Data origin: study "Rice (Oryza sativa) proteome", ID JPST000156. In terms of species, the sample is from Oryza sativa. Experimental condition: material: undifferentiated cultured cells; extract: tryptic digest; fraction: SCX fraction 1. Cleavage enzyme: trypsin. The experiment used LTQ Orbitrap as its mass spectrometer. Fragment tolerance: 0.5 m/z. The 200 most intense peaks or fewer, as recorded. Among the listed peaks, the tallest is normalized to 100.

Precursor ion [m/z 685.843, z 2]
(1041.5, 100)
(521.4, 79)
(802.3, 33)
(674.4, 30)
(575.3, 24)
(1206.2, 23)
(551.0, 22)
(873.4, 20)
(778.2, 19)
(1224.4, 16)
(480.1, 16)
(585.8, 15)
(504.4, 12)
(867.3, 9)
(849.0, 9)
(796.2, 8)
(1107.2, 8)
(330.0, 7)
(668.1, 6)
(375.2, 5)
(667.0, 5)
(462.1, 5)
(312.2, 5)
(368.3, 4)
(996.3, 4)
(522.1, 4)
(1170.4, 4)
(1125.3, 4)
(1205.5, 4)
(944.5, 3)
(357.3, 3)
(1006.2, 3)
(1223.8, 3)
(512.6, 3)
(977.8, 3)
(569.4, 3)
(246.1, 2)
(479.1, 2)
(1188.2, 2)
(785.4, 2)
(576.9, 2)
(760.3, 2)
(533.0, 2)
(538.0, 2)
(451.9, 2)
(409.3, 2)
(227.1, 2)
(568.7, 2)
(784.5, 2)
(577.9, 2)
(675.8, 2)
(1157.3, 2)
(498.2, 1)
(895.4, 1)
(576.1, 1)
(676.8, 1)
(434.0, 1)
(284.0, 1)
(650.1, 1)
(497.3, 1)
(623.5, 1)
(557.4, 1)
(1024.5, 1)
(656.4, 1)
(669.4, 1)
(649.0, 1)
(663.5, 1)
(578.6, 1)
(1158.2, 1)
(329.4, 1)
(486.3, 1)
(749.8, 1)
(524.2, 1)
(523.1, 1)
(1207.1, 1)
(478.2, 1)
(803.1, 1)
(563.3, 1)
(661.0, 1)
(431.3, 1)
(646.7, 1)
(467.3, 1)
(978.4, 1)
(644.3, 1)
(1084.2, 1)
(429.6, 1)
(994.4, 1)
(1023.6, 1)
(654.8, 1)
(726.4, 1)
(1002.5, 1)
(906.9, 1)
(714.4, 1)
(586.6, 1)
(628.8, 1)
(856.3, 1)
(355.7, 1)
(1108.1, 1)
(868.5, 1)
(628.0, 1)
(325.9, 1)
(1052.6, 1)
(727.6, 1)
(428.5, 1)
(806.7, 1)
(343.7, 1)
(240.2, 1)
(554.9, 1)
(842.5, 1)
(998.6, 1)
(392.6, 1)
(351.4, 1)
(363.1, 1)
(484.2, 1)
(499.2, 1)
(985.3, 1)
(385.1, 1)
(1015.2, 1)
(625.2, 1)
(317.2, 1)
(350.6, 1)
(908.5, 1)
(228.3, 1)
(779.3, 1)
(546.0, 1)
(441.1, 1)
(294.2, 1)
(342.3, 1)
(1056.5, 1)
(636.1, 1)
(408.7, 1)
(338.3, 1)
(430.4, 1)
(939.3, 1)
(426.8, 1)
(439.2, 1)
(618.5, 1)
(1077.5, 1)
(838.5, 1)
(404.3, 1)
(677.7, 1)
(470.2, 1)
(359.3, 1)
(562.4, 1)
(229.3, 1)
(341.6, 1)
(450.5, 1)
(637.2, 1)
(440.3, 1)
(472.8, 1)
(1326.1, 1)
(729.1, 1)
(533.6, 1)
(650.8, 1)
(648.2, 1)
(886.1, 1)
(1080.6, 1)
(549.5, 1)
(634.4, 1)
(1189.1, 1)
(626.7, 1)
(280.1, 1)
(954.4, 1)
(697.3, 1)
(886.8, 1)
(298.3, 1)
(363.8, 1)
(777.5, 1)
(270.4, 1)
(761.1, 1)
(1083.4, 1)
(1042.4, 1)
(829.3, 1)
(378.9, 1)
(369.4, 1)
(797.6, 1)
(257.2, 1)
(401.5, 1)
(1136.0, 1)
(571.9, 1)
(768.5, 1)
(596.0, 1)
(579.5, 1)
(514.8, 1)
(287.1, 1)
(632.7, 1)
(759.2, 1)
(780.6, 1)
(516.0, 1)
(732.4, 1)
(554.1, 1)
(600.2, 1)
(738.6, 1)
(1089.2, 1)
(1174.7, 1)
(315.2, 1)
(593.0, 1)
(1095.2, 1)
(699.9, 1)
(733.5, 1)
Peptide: EAEPAAQVAEEVK
Assignment confidence: high
Alternative assignments: n/a
PTMs: none
Theoretical neutral mass: 1369.6725 Da
Explained intensity: 72%
Organism: Oryza sativa
Peak identities:
1041.5 y10
521.4 y10²⁺
802.3 y7
674.4 y6
575.3 y5
551.0 b6-H2O
873.4 y8
778.2 b8-H2O
1224.4 b12
480.1 b5-H2O
585.8 y11²⁺
504.4 y4
867.3 b9
796.2 b8
330.0 b3
375.2 y3
312.2 b3-H2O
996.3 b10
1170.4 y11
1125.3 b11
944.5 y9
569.4 b6
246.1 y2
785.4 y7-NH3
779.3 b8-H2O isotope
1042.4 y10 isotope